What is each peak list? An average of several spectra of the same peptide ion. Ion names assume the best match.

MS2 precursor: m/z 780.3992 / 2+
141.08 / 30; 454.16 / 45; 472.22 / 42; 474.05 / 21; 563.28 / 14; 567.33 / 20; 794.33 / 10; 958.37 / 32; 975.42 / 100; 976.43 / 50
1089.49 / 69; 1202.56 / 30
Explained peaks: y8 = 975.42, b5 = 472.22, y8-NH3 = 958.37, b2-H2O = 141.08, b5-H2O = 454.16, b6-H2O = 567.33, y8 isotope = 976.43
Potential peptides:
#1 GTAELLNEDDLNKK (0.60)

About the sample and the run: Biological source: Zea mays. Fragmentation was carried out by HCD. Fragments were measured at unit resolution, so match them within 0.5 m/z.